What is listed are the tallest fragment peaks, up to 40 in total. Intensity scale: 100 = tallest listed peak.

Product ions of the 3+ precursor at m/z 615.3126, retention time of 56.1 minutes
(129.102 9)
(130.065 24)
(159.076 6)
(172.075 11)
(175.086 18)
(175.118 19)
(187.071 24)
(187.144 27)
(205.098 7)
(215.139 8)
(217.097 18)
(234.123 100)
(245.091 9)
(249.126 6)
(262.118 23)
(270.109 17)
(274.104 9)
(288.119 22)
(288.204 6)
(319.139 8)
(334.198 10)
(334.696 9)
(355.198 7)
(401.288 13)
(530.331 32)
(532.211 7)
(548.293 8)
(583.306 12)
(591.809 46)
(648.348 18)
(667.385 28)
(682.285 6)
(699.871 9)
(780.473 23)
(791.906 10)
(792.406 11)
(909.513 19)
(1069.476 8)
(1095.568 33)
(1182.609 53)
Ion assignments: 175.12: y_1 +R, 288.20: y_2 +L, 401.29: y_3 +I, 530.33: y_4 +E, 667.39: y_5 +H, 334.20: y_5²⁺, 780.47: y_6 +L, 909.51: y_7 +E, 1095.57: y_9 +GE, 548.29: y_9²⁺, 1182.61: y_10 +S, 591.81: y_10²⁺, 648.35: y_11²⁺ +I, 791.91: y_14²⁺ +GET, 262.12: b_2 +NF, 319.14: b_3 +G, 245.09: b_2-NH3, 234.12: a_2, 159.08: int. GE-CO, 187.07: int. GE, 187.14: int. TI-CO, 205.10: int. FG, 215.14: int. TI, 270.11: int. GET-H2O, 274.10: int. SGE, 288.12: int. GET, 792.41: y_14²⁺ 13C
Sequence: NFGETISGEELHEILR
Probability: 99%
Formula: C80H126N22O28 | Error: +2.6 ppm | Share of listed intensity explained: 80% | Bonds covered: 12 of 15 | From protein: Glycerol-3-phosphate dehydrogenase (LOC103507480, A0A3Q0IP96)

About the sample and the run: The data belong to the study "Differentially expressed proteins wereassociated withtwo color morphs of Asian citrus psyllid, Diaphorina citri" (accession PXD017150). Sample origin: Diaphorina citri. The proteins were cleaved with trypsin. Measurements were performed with Q Exactive as the instrument.